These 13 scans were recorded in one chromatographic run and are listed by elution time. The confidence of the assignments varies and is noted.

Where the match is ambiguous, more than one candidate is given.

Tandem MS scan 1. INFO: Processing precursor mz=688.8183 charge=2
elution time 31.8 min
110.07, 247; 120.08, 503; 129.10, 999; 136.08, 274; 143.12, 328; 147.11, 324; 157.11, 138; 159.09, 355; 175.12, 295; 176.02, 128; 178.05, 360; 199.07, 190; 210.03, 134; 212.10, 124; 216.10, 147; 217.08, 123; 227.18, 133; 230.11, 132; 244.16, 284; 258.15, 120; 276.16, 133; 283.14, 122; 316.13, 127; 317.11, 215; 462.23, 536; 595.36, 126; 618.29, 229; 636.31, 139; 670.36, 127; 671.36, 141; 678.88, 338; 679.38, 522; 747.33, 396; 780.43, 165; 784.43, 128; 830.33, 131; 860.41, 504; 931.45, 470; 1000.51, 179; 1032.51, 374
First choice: DTQTALEE[+57.0215]EQR 0.40 or DTQTALEEE[+57.0215]QR 0.35
Too few site-determining ions to place the modification firmly.
Annotation (best match): {"y1-H2O": 157.11, "y1": 175.12, "b2-H2O": 199.07, "b2": 217.08, "y4": 618.29, "y5": 747.33, "y6": 860.41, "y7": 931.45, "y8": 1032.51}

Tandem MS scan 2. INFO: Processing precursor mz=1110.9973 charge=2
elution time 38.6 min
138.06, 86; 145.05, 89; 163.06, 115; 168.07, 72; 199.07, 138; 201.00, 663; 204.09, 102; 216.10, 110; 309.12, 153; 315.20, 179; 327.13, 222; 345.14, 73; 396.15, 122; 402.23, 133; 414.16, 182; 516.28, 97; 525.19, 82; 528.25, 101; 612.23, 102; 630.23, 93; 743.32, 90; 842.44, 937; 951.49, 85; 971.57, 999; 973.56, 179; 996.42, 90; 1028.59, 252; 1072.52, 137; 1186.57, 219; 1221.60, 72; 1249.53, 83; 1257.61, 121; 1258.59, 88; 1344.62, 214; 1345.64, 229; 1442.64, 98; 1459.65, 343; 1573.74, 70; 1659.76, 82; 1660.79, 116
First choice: ESQSESIDSANTEPTQNSPAK at M+1 0.99
PTMs: none; Theoretical neutral mass: 2218.9826 Da; Cleavages seen: 12 of 20
Annotation: {"b2-H2O": 199.07, "int(SQ)": 216.10, "y3": 315.20, "b3-H2O": 327.13, "b3": 345.14, "y4": 402.23, "b4-H2O": 414.16, "y5": 516.28, "y10-NH3^2": 528.25, "b6-H2O": 630.23, "b7-H2O": 743.32, "y8": 842.44, "y10": 1072.52, "y11": 1186.57, "b12": 1249.53, "y12": 1257.61, "y13": 1344.62, "y13+i": 1345.64, "y14-NH3": 1442.64, "y14": 1459.65, "y16": 1659.76}

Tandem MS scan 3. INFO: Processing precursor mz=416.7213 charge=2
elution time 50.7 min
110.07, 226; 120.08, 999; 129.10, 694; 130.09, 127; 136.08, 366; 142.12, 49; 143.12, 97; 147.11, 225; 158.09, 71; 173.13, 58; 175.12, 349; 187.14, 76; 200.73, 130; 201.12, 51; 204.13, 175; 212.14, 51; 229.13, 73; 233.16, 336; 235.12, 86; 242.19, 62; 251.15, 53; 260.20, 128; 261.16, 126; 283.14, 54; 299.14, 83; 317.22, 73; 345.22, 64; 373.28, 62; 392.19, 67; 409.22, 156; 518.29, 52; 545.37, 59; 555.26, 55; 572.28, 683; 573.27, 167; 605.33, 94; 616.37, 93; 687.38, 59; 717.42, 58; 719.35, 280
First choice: DAGESIIK 0.75
Annotation: {"y1-H2O": 129.10, "y1-NH3": 130.09, "y1": 147.11, "y2-H2O": 242.19, "y2": 260.20, "y3": 373.28, "y7": 717.42}

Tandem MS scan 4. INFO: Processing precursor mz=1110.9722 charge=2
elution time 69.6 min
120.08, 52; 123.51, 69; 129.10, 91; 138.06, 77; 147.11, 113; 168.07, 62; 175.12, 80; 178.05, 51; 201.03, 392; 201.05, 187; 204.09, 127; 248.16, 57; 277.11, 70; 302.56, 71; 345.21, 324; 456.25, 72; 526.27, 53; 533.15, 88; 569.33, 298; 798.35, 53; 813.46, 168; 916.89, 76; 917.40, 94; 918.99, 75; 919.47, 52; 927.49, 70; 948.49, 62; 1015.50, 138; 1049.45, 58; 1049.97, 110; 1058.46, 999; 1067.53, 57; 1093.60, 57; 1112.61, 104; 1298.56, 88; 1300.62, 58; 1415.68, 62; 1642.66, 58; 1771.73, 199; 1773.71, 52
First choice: SDGQPC[+57.0215]C[+57.0215]DWVGNEGAGHFVK at M+1 0.80
Annotation: {"imm F": 120.08, "y1-H2O": 129.10, "y1": 147.11, "y16^2": 916.89, "y16^2+i": 917.40, "y10": 1015.50, "y13": 1415.68}

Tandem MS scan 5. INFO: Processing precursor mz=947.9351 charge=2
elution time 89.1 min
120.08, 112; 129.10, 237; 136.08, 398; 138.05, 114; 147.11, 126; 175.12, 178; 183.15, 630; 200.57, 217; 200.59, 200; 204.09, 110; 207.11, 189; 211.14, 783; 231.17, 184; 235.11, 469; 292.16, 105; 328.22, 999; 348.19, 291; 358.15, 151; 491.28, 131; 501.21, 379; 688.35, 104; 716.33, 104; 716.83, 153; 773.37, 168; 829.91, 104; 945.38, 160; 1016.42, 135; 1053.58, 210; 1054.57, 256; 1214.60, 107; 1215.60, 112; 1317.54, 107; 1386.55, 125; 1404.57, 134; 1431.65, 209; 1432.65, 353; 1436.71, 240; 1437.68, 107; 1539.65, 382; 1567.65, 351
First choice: NRDN[+0.9840]NC[+57.0215]GIATEASYPLV 0.60 or N[+0.9840]RDNNC[+57.0215]GIATEASYPLV 0.25
Too few site-determining ions to place the modification firmly.
Annotation (best match): {"imm Y": 136.08, "y2": 231.17, "y3": 328.22, "y4": 491.28, "b4": 501.21, "b8": 945.38, "b9": 1016.42, "b12": 1317.54, "b13-H2O": 1386.55, "b13": 1404.57, "a14": 1539.65, "b14": 1567.65}

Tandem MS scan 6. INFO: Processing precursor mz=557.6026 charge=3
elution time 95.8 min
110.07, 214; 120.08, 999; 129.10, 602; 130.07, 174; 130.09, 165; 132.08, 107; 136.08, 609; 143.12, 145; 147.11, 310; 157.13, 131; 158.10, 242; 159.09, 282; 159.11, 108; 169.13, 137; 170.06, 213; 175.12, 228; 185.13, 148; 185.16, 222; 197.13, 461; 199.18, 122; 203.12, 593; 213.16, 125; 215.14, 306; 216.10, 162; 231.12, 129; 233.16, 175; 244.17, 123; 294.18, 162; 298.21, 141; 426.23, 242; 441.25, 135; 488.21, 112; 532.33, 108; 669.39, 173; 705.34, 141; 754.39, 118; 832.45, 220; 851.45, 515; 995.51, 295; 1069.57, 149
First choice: MVGDDGVYYHLIMR at M+2 0.90
PTMs: none; Theoretical neutral mass: 1667.7800 Da; Cleavages seen: 6 of 13
Annotation: {"imm H": 110.07, "imm Y": 136.08, "y1": 175.12, "a2": 203.12, "b2": 231.12, "y4": 532.33, "y5": 669.39, "y6": 832.45, "y7": 995.51}

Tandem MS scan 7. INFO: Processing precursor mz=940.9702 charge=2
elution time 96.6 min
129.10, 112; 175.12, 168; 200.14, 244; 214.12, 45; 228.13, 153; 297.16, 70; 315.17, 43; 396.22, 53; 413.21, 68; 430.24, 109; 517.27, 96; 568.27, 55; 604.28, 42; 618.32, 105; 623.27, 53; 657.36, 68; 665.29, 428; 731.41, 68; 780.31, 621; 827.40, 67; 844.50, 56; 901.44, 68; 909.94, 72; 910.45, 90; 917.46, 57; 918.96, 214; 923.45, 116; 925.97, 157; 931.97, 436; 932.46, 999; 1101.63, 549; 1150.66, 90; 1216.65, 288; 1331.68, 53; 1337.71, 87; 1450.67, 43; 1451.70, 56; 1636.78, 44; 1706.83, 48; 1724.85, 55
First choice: NISVNDDGSILITSPTGR plus a sodium ion in place of a proton (+21.982 Da), site not determined 0.90
Annotation: {"y1": 175.12, "a2": 200.14, "int(VN)": 214.12, "b2": 228.13, "b3-H2O": 297.16, "b3": 315.17, "b4-H2O": 396.22, "y4-NH3": 413.21, "y4": 430.24, "y5": 517.27, "y6": 618.32, "b6": 665.29, "y7": 731.41, "b7": 780.31, "y16^2": 827.40, "y8": 844.50, "precursor-H2O^2": 931.97, "precursor-NH3^2": 932.46, "y11": 1101.63, "y12": 1216.65, "y14-NH3": 1450.67, "b14": 1451.70, "y16-NH3": 1636.78, "b17": 1706.83}

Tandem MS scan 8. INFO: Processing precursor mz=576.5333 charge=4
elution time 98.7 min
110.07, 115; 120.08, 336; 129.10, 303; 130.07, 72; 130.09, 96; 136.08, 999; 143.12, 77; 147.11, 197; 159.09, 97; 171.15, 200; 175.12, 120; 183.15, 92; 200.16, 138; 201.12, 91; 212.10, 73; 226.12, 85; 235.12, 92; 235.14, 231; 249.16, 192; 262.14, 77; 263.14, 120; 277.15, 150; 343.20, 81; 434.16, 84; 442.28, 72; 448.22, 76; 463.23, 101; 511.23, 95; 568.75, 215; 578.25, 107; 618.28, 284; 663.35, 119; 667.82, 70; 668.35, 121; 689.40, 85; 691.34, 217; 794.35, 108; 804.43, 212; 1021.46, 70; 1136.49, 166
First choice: DPHVELLYVVDDDQSKWDK at M+2 0.99
PTMs: none; Theoretical neutral mass: 2300.0961 Da; Cleavages seen: 11 of 18
Annotation: {"imm H": 110.07, "y1-H2O": 129.10, "y1-NH3": 130.09, "imm Y": 136.08, "y1": 147.11, "imm W": 159.09, "int(PH)": 235.12, "int(YV-CO)": 235.14, "int(LY-CO)": 249.16, "y2": 262.14, "int(YV)": 263.14, "int(LY)": 277.15, "y3": 448.22, "int(PHVE)": 463.23, "y8^2": 511.23, "y9^2": 568.75, "b5": 578.25, "y10^2": 618.28, "y5": 663.35, "y11^2": 667.82, "b6": 691.34, "b7": 804.43, "y8": 1021.46, "y9": 1136.49}

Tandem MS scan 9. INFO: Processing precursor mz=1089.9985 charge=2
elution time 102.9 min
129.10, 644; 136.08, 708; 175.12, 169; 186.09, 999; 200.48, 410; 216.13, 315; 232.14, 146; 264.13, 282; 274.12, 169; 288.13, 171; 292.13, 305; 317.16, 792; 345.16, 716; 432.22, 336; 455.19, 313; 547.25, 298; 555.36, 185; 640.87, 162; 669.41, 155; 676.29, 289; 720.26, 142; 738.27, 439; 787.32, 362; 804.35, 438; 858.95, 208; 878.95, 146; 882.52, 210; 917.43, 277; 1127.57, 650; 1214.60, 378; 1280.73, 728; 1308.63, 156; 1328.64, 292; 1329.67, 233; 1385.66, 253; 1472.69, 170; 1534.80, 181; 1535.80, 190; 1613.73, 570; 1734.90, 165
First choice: [+57.0215]-TWYDDLNSPLIQEDGNNK 0.55 or TWYD[+57.0215]DLNSPLIQEDGNNK 0.05 or TWYDD[+57.0215]LNSPLIQEDGNNK 0.05
Too few site-determining ions to place the modification firmly.
Annotation (best match): {"y1-H2O": 129.10, "imm Y": 136.08, "a2": 317.16, "b2": 345.16, "y4": 432.22, "y5": 547.25, "y6": 676.29, "b5-H2O": 720.26, "b5": 738.27, "y7-NH3": 787.32, "y7": 804.35, "y8": 917.43, "y10": 1127.57, "y11": 1214.60, "y12": 1328.64}

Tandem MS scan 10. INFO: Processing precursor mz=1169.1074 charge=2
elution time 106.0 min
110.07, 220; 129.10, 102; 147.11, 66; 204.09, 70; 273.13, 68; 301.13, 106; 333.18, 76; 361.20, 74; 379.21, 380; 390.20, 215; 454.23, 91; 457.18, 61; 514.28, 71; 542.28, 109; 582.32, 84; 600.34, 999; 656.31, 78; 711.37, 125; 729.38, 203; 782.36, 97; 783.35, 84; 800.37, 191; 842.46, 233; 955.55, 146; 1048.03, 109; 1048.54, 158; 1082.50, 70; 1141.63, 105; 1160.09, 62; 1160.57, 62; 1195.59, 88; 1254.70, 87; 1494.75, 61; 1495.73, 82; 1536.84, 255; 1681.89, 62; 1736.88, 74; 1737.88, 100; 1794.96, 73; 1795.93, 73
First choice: LQHYNGSPGQLWILEPLGGEK at M+1 0.99
PTMs: none; Theoretical neutral mass: 2335.1961 Da; Cleavages seen: 14 of 20
Annotation: {"imm H": 110.07, "y1-H2O": 129.10, "y1": 147.11, "int(HY-CO)": 273.13, "int(HY)": 301.13, "y3": 333.18, "b3-H2O": 361.20, "b3": 379.21, "y4": 390.20, "int(PLGGE)": 454.23, "a4": 514.28, "b4": 542.28, "y6-H2O": 582.32, "y6": 600.34, "b5": 656.31, "y7-H2O": 711.37, "y7": 729.38, "b7-H2O": 782.36, "b7-NH3": 783.35, "b7": 800.37, "y8": 842.46, "y9": 955.55, "y19^2": 1048.03, "y19^2+i": 1048.54, "b10": 1082.50, "y10": 1141.63, "precursor-NH3^2": 1160.09, "b11": 1195.59, "y11": 1254.70, "b13": 1494.75, "y14": 1536.84, "b15": 1736.88, "b15+i": 1737.88, "y17": 1794.96}

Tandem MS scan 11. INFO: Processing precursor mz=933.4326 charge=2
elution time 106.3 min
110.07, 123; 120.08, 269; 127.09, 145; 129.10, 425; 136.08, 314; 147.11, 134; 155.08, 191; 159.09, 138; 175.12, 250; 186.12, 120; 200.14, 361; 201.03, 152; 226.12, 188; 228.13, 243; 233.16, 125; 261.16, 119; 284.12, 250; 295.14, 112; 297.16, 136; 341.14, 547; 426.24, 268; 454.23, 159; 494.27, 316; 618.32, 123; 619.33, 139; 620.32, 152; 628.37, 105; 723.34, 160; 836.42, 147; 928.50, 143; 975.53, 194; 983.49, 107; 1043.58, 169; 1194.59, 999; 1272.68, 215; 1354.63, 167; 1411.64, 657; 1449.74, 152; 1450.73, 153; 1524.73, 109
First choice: GPADIGC[+57.0215]PNFLNDAFTR at M+1 0.90
PTMs: carbamidomethylation on C7; Theoretical neutral mass: 1863.8574 Da; Cleavages seen: 11 of 16
Annotation: {"imm F": 120.08, "a2": 127.09, "b2": 155.08, "y1": 175.12, "int(LN-CO)": 200.14, "b3": 226.12, "int(LN)": 228.13, "int(PAD)": 284.12, "b4": 341.14, "a5": 426.24, "b5": 454.23, "y4": 494.27, "y6": 723.34, "y7": 836.42, "y8": 983.49, "y10": 1194.59, "y11": 1354.63, "y12": 1411.64, "y13": 1524.73}

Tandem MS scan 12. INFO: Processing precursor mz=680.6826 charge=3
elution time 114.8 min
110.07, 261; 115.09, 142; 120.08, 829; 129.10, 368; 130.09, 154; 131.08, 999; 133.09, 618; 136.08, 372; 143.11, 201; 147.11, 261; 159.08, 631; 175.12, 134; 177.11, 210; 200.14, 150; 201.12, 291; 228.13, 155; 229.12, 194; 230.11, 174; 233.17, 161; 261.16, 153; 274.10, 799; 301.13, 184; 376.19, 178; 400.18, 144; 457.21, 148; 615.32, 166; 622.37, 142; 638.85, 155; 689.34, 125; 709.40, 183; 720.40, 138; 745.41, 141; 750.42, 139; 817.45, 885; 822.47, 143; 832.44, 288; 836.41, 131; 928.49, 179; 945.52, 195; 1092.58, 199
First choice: SADLFIYHFQPPFDTLK at M+1 0.99
PTMs: none; Theoretical neutral mass: 2038.0200 Da; Cleavages seen: 7 of 16
Annotation: {"imm H": 110.07, "imm F": 120.08, "y1-H2O": 129.10, "y1-NH3": 130.09, "a2": 131.08, "imm Y": 136.08, "y1": 147.11, "b2": 159.08, "int(DL-CO)": 201.12, "int(DL)": 229.12, "int(LF-CO)": 233.17, "int(LF)": 261.16, "b3": 274.10, "int(YH)": 301.13, "int(DLF)": 376.19, "int(PPFD)": 457.21, "y10^2": 615.32, "y6": 720.40, "y7": 817.45, "y8-NH3": 928.49, "y9": 1092.58}

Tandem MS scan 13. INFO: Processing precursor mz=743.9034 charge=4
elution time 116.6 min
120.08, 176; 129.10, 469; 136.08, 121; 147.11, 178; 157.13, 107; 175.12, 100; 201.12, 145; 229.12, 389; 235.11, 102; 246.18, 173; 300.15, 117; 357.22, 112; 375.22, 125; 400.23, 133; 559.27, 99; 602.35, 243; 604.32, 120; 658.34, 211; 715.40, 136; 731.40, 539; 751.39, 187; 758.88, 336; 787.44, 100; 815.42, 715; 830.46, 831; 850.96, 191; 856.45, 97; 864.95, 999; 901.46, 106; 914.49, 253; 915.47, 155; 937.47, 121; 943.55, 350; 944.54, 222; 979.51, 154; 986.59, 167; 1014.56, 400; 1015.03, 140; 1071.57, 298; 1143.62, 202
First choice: IKGSTDIADAVKDSDLVVEAIVENLEVK at M+2 0.99
PTMs: none; Theoretical neutral mass: 2969.5809 Da; Cleavages seen: 14 of 27
Annotation: {"y1-H2O": 129.10, "y1": 147.11, "int(DI-CO)": 201.12, "int(DI)": 229.12, "y2": 246.18, "int(DIA)": 300.15, "y3": 375.22, "y5": 602.35, "b7": 715.40, "y6": 731.40, "b15^2": 758.88, "b16^2": 815.42, "y7": 830.46, "b17^2": 864.95, "b9": 901.46, "b18^2": 914.49, "y8": 943.55, "b11": 1071.57, "y10": 1143.62}

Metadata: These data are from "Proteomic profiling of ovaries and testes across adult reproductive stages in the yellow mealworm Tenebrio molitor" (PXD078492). The sample analysed here came from Tenebrio molitor. The study profiles the proteomes of adult yellow mealworm gonads to follow reproductive ageing. Ovaries and testes were taken from one eclosion cohort at 1, 20 and 50 days after eclosion: newly emerged adults, peak oviposition and post-peak. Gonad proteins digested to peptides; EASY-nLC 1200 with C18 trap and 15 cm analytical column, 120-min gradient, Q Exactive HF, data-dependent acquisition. Conditions of this sample: material: ovary; time: 1 days post-eclosion. Protein digestion was performed with trypsin. Mass spectrometer: Q Exactive HF. Fragmentation method: HCD.